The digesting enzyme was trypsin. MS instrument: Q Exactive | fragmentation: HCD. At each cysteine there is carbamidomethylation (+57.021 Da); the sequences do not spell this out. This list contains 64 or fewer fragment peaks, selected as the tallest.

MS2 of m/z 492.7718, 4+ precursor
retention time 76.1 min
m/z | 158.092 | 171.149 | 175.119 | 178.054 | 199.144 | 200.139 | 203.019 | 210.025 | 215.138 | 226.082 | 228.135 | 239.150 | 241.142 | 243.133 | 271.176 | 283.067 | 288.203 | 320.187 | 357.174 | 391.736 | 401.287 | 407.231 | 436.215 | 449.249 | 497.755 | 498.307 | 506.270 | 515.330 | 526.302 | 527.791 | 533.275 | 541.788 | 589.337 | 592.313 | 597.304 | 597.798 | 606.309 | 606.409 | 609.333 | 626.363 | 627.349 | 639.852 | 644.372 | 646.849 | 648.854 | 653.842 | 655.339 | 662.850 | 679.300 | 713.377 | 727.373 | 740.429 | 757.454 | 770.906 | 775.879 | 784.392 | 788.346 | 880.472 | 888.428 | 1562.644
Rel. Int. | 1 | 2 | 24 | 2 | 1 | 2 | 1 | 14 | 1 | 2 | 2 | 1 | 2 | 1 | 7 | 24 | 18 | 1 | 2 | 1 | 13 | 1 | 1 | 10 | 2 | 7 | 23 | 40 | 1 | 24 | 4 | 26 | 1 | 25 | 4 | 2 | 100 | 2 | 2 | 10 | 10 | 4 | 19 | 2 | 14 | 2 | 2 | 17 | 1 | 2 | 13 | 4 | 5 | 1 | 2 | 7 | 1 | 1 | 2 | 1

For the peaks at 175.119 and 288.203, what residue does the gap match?
The peaks are 113.084 apart, matching leucine or isoleucine (L/I) with residue mass 113.084.

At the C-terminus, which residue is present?
Residue: arginine (R).

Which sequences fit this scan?
VRQLERDNAELENLIR 99%

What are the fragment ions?
175.119 = y1 +R; 288.203 = y2 +I; 401.287 = y3 +L; 515.330 = y4 +N; 644.372 = y5 +E; 757.454 = y6 +L; 626.363 = b5; 391.736 = b6++ +R; 449.249 = b7++ +D; 506.270 = b8++ +N; 541.788 = b9++ +A; 606.309 = b10++ +E; 662.850 = b11++ +L; 727.373 = b12++ +E; 784.392 = b13++ +N; 158.092 = y1-NH3; 271.176 = y2-NH3; 498.307 = y4-NH3; 627.349 = y5-NH3; 740.429 = y6-NH3; 239.150 = b2-NH3; 609.333 = b5-NH3; 497.755 = b8-NH3++; 533.275 = b9-NH3++; 597.304 = b10-H2O++; 597.798 = b10-NH3++; 653.842 = b11-H2O++; 775.879 = b13-NH3++; 200.139 = NL-CO internal; 215.138 = LE-CO internal; 228.135 = NL internal; 243.133 = LE internal; 357.174 = LEN internal

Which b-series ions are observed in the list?
b5, b6, b7, b8, b9, b10, b11, b12 and b13.